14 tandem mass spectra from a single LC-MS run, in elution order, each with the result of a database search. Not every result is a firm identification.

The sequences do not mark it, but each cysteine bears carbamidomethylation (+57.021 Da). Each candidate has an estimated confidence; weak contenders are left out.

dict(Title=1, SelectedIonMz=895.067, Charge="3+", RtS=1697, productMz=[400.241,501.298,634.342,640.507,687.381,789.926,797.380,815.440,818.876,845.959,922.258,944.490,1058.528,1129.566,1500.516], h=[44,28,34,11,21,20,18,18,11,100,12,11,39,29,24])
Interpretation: SGT[+79.9663]PPRQGSITS[+79.9663]PQANEQSVTPQR (prob. 0.25); alternatively S[+79.9663]GTPPRQGSITS[+79.9663]PQANEQSVTPQR (prob. 0.05); alternatively S[+79.9663]GT[+79.9663]PPRQGSITSPQANEQSVTPQR (prob. 0.05); alternatively SGT[+79.9663]PPRQGS[+79.9663]ITSPQANEQSVTPQR (prob. 0.05)
These differ only in where the modification sits.
Matched peaks (first sequence):
mz,ion
687.381,y6
815.440,y7
944.490,y8
1058.528,y9
1129.566,y10

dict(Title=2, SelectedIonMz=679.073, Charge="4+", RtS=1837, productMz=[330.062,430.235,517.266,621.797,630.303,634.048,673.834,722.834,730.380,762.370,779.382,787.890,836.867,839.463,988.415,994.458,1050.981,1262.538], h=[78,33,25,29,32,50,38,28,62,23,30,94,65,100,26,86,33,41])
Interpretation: EKGPTTGEGALDLSDVHS[+79.9663]PPKSPEGK (prob. 0.80); alternatively EKGPTTGEGALDLS[+79.9663]DVHSPPKSPEGK (prob. 0.05)
These differ only in where the modification sits.
Matched peaks (first sequence):
mz,ion
430.235,y4
517.266,y5
839.463,y8
621.797,y11++
722.834,y13++
779.382,y14++
836.867,y15++
673.834,y13-H3PO4++
730.380,y14-H3PO4++
787.890,y15-H3PO4++

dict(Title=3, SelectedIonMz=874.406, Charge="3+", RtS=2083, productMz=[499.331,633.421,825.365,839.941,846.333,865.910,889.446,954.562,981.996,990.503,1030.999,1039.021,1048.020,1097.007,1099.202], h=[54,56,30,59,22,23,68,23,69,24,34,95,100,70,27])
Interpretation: EDALDDSVSSSSVHAS[+79.9663]PLASSPVRK (prob. 0.35); alternatively EDALDDSVSSSS[+79.9663]VHASPLASSPVRK (prob. 0.15); alternatively EDALDDSVSSSSVHASPLASS[+79.9663]PVRK (prob. 0.10); alternatively EDALDDSVS[+79.9663]SSSVHASPLASSPVRK (prob. 0.10)
These differ only in where the modification sits.
Matched peaks (first sequence):
mz,ion
499.331,y4
954.562,y9
981.996,y19++
1097.007,y21++
839.941,y17-H3PO4++
990.503,y20-H3PO4++
1030.999,y20-NH3++
1048.020,y21-H3PO4++

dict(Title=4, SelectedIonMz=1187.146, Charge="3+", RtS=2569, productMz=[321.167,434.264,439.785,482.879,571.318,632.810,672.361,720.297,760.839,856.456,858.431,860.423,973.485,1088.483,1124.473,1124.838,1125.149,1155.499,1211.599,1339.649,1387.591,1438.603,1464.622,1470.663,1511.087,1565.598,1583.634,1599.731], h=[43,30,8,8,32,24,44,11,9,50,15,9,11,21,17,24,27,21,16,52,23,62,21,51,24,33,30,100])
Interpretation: IALESEGRPEEQMESDNCS[+79.9663]GGDDDWTHLSSK (prob. 0.60); alternatively IALESEGRPEEQMES[+79.9663]DNCSGGDDDWTHLSSK (prob. 0.30)
These differ only in where the modification sits.
Matched peaks (first sequence):
mz,ion
434.264,y4
571.318,y5
672.361,y6
858.431,y7
973.485,y8
1088.483,y9
856.456,b8
1211.599,b11
1339.649,b12
1470.663,b13
1599.731,b14

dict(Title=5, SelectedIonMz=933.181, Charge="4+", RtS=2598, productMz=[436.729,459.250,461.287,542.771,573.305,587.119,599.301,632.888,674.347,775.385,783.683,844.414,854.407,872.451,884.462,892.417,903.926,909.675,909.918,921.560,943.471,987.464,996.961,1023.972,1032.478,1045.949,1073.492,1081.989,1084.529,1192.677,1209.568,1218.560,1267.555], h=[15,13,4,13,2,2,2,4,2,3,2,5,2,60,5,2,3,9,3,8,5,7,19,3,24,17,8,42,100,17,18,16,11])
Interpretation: KYTLENKEEGSLS[+79.9663]DTEADAVSGQLPDPTTNPSAGK (prob. 0.30); alternatively KYTLENKEEGS[+79.9663]LSDTEADAVSGQLPDPTTNPSAGK (prob. 0.30); alternatively KYT[+79.9663]LENKEEGSLSDTEADAVSGQLPDPTTNPSAGK (prob. 0.15); alternatively KYTLENKEEGSLSDT[+79.9663]EADAVSGQLPDPTTNPSAGK (prob. 0.10)
These differ only in where the modification sits.
Matched peaks (first sequence):
mz,ion
459.250,y5
573.305,y6
674.347,y7
775.385,y8
872.451,y9
436.729,y9++
987.464,y10
1084.529,y11
542.771,y11++
599.301,y12++
1032.478,y30+++
1045.949,b18++
903.926,b16-H3PO4++
996.961,b18-H3PO4++
1081.989,b20-H3PO4++

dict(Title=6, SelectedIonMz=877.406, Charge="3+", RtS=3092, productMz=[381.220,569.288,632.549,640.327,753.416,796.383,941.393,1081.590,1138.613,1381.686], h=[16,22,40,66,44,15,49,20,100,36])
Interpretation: S[+79.9663]QENKGEDAPLDQGSGAILASTFSK (prob. 0.90)
Matched peaks:
mz,ion
381.220,y3
569.288,y5
640.327,y6
753.416,y7
1081.590,y11
1138.613,y12
1381.686,y14
941.393,b9-H3PO4

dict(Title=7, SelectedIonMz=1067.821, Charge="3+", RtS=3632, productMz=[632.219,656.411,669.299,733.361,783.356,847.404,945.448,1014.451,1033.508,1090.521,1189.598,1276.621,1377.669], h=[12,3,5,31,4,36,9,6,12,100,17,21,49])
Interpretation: TEQGGAHFSVSS[+79.9663]LAEGSVTSVGSVNPAENFR (prob. 0.30); alternatively TEQGGAHFSVS[+79.9663]SLAEGSVTSVGSVNPAENFR (prob. 0.25); alternatively TEQGGAHFSVSSLAEGS[+79.9663]VTSVGSVNPAENFR (prob. 0.15); alternatively TEQGGAHFS[+79.9663]VSSLAEGSVTSVGSVNPAENFR (prob. 0.10)
These differ only in where the modification sits.
Matched peaks (first sequence):
mz,ion
733.361,y6
847.404,y7
1033.508,y9
1090.521,y10
1189.598,y11
1276.621,y12
1377.669,y13
1014.451,b10

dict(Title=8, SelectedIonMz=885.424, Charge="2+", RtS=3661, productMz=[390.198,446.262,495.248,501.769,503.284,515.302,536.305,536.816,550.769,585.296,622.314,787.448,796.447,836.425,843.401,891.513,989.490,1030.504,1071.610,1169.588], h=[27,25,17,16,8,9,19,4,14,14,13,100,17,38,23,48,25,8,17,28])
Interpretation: FELLPT[+79.9663]PPLS[+79.9663]PSRR (prob. 0.85)
Matched peaks:
mz,ion
515.302,y4
989.490,y8
495.248,y8++
390.198,b3
503.284,b4
891.513,y8-H3PO4
446.262,y8-H3PO4++
1169.588,y10-H3PO4
585.296,y10-H3PO4++
836.425,prec-H3PO4++

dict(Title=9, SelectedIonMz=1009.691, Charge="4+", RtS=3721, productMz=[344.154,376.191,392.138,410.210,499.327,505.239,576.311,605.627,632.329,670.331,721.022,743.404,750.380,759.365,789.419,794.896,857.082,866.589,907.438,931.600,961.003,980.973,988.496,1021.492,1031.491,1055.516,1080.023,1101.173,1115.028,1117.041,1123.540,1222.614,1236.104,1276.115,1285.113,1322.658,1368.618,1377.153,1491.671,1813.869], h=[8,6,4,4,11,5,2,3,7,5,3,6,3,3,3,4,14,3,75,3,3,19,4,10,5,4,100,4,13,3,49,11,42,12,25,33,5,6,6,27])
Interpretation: IFDEVMGCFSDS[+79.9663]PPQSPTFPEAGHTSLYDEDKVPR (prob. 0.70); alternatively IFDEVMGCFS[+79.9663]DSPPQSPTFPEAGHTSLYDEDKVPR (prob. 0.20)
These differ only in where the modification sits.
Matched peaks (first sequence):
mz,ion
743.404,y6
1021.492,y8
1322.658,y11
1813.869,y16
907.438,y16++
980.973,y17++
1031.491,y18++
1080.023,y19++
1123.540,y20++
1236.104,y22++
1115.028,y20-NH3++
1276.115,y23-NH3++

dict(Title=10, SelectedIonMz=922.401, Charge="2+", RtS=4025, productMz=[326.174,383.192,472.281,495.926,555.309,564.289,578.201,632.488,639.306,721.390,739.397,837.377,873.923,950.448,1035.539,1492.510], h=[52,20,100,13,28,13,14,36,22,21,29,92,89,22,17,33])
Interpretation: AAAGPLDMS[+79.9663]LPST[+79.9663]PDIK (prob. 0.75); alternatively AAAGPLDMS[+79.9663]LPS[+79.9663]TPDIK (prob. 0.15)
These differ only in where the modification sits.
Matched peaks (first sequence):
mz,ion
472.281,y4
837.377,y7
950.448,y8
555.309,y5-H3PO4
739.397,y7-H3PO4
383.192,int(GPLD)

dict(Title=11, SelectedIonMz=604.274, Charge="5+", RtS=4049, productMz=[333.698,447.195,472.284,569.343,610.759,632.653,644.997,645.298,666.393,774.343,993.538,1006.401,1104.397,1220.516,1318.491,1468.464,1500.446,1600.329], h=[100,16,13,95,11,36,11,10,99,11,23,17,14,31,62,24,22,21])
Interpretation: KTS[+79.9663]FDQDSDVDIFPSDFPTEPPSLPR (prob. 0.30); alternatively KT[+79.9663]SFDQDSDVDIFPSDFPTEPPSLPR (prob. 0.20); alternatively KTSFDQDS[+79.9663]DVDIFPSDFPTEPPSLPR (prob. 0.10)
These differ only in where the modification sits.
Matched peaks (first sequence):
mz,ion
472.284,y4
569.343,y5
666.393,y6
333.698,y6++
993.538,y9
1104.397,b9
1318.491,b11
1006.401,b9-H3PO4
1220.516,b11-H3PO4
610.759,b11-H3PO4++

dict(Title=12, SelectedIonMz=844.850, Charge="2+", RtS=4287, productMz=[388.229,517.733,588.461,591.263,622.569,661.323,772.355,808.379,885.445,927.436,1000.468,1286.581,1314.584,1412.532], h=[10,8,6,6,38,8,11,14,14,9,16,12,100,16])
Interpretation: YLGGS[+79.9663]MDLSTFDFR (prob. 0.90)
Matched peaks:
mz,ion
772.355,y6
885.445,y7
1000.468,y8
1412.532,y12
1314.584,y12-H3PO4
591.263,b6-H3PO4

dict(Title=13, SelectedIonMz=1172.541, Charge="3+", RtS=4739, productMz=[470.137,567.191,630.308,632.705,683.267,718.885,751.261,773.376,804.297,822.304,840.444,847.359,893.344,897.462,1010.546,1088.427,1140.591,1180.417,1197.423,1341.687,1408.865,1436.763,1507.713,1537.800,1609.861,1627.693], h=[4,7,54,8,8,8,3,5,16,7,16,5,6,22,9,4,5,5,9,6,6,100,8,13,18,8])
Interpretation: CGEASPPSAACGS[+79.9663]PASQLVATPSLELGPIPAGEEK (prob. 0.30); alternatively CGEAS[+79.9663]PPSAACGSPASQLVATPSLELGPIPAGEEK (prob. 0.20); alternatively CGEASPPSAACGSPAS[+79.9663]QLVATPSLELGPIPAGEEK (prob. 0.05); alternatively CGEASPPS[+79.9663]AACGSPASQLVATPSLELGPIPAGEEK (prob. 0.05)
These differ only in where the modification sits.
Matched peaks (first sequence):
mz,ion
630.308,y6
840.444,y8
897.462,y9
1010.546,y10
1436.763,y14
718.885,y14++
1537.800,y15
1088.427,b11

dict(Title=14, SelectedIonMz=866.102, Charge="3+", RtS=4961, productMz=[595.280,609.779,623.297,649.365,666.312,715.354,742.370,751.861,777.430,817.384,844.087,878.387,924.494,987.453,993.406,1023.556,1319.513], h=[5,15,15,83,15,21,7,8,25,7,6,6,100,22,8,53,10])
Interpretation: SSSAPLIHGLS[+79.9663]DLSQVFQPYTLR (prob. 0.15); alternatively S[+79.9663]SSAPLIHGLSDLSQVFQPYTLR (prob. 0.10); alternatively SSS[+79.9663]APLIHGLSDLSQVFQPYTLR (prob. 0.10); alternatively SSSAPLIHGLSDLS[+79.9663]QVFQPYTLR (prob. 0.10)
These differ only in where the modification sits.
Matched peaks (first sequence):
mz,ion
649.365,y5
777.430,y6
924.494,y7
1023.556,y8
817.384,y13++

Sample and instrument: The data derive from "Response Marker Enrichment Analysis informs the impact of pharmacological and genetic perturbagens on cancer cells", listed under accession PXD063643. Organism(s): Homo sapiens. Sample details: strain: HL-60; material: acute myeloid leukaemia cell line cells; health: acute myeloid leukaemia; treatment: cytarabine; dose: 2 µM; time: 6 h; extract: phosphopeptide enrichment (TiO2). Proteins were digested with trypsin. Instrument for these spectra: Q Exactive.